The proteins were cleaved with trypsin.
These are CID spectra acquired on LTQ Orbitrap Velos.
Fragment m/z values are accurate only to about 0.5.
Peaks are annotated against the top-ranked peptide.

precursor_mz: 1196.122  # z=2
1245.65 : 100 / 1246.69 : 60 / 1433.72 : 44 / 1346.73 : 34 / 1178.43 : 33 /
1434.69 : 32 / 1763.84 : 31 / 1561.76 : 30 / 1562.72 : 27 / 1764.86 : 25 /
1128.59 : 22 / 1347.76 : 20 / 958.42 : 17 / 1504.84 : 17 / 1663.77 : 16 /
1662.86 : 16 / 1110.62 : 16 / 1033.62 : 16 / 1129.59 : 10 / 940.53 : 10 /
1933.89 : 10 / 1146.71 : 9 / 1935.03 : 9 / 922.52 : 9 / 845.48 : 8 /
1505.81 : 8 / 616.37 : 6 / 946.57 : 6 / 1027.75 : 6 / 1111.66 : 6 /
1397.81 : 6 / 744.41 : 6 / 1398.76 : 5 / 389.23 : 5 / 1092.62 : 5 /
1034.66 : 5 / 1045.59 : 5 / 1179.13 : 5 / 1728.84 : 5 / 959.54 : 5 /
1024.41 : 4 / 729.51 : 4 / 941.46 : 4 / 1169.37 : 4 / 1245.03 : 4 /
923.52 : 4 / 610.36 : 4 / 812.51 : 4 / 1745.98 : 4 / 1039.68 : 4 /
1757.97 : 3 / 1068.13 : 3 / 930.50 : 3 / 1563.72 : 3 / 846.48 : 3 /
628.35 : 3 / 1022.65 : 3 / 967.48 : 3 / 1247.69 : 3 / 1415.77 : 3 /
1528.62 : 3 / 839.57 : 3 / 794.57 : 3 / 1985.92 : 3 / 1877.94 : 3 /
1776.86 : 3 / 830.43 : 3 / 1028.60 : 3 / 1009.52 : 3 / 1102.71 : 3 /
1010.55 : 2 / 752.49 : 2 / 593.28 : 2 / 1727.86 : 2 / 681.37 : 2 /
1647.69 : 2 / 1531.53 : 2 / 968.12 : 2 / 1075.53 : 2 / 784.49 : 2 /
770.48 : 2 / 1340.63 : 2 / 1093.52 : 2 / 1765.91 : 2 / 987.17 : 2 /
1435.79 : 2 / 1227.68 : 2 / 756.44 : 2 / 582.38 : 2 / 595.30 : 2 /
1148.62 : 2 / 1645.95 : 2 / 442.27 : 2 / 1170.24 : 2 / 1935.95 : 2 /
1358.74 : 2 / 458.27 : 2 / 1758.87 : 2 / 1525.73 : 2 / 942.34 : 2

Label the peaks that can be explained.
389.23 (y3 +ITR), 616.37 (y5 +QV), 744.41 (y6 +Q), 845.48 (y7 +T), 946.57 (y8 +T), 1033.62 (y9 +S), 1148.62 (y10 +D), 1245.65 (y11 +P), 1346.73 (y12 +T), 1433.72 (y13 +S), 1504.84 (y14 +A), 1561.76 (y15 +G), 1662.86 (y16 +T), 1763.84 (y17 +T), 1933.89 (y19 +GI), 967.48 (y19++), 458.27 (b5), 628.35 (b7 +GI), 729.51 (b8 +T), 830.43 (b9 +T), 958.42 (b11 +GA), 1045.59 (b12 +S), 1146.71 (b13 +T), 1358.74 (b15 +PD), 1647.69 (b18 +STT), 1227.68 (y11-H2O), 1415.77 (y13-H2O), 610.36 (b7-H2O), 812.51 (b9-H2O), 940.53 (b11-H2O), 1128.59 (b13-H2O), 1340.63 (b15-H2O), 1757.97 (b19-H2O), 1985.92 (b21-NH3), 930.50 (a11), 846.48 (y7 iso1), 959.54 (b11 iso1), 1034.66 (y9 iso1), 1129.59 (b13-H2O iso1), 1246.69 (y11 iso1), 1347.76 (y12 iso1), 1434.69 (y13 iso1), 1505.81 (y14 iso1), 1562.72 (y15 iso1), 1663.77 (y16 iso1), 1764.86 (y17 iso1), 1935.03 (y19 iso1)

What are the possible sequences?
{"GISSIGITTGASTPDSTTQQVITR": "99%"}

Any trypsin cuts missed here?
There are none.